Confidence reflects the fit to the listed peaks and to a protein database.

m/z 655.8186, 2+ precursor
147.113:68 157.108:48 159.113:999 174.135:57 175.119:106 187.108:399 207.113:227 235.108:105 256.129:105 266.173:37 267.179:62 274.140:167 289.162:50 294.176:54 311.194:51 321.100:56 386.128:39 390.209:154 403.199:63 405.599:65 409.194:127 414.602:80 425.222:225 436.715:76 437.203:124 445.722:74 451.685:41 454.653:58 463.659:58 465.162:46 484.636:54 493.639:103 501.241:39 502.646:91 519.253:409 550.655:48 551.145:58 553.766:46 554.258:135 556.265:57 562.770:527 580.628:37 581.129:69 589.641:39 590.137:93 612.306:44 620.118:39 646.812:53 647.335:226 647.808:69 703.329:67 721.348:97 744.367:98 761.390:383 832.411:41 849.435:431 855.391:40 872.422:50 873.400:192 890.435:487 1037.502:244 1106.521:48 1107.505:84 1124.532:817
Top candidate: SVSFENKETNR
Confidence in the match: 99%
Mods: none; Formula: C54H87N17O21; Calculated monoisotopic mass: 1309.6262 Da; Cleavages seen: 9 of 10; From protein: Trigger factor (tig, Q04M73); Location: 2-12; Taxon: Streptococcus pneumoniae; Neutral mass: 1309.623 Da; Residues whose order the peaks leave open: N6-K7
Fragment annotation: 157.108 (y1-H2O) | 159.113 (a2) | 175.119 (y1) | 187.108 (b2) | 207.113 (internal SF-CO) | 235.108 (internal SF) | 256.129 (b3-H2O) | 274.140 (b3) | 289.162 (y2) | 390.209 (y3) | 403.199 (b4-H2O) | 436.715 (y7-H2O++) | 437.203 (y7-NH3++) | 445.722 (y7++) | 501.241 (y4-H2O) | 519.253 (y4) | 553.766 (y9-H2O++) | 554.258 (y9-NH3++) | 562.770 (y9++) | 612.306 (y10++) | 646.812 (precursor-H2O++) | 744.367 (y6-NH3) | 761.390 (y6) | 872.422 (y7-H2O) | 873.400 (y7-NH3) | 890.435 (y7) | 1037.502 (y8) | 1106.521 (y9-H2O) | 1107.505 (y9-NH3) | 1124.532 (y9)

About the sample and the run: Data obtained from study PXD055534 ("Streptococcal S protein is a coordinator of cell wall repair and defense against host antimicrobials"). Organism: Streptococcus pneumoniae D39. The study examines how the conserved streptococcal S protein (Ess) coordinates cell wall repair and modification in Streptococcus pneumoniae. Proteins interacting with the S protein were identified by GFP-Trap pull-down of a GFP-Ess fusion strain compared with a strain expressing GFP alone as a negative control, followed by LC-MS/MS. Recorded for this sample: strain: D39; material: cell lysate; medium: C+Y medium; time: exponential phase (OD600 0.2); extract: GFP-Trap pull-down. Protein digestion was performed with trypsin. Measured on Orbitrap Exploris 480.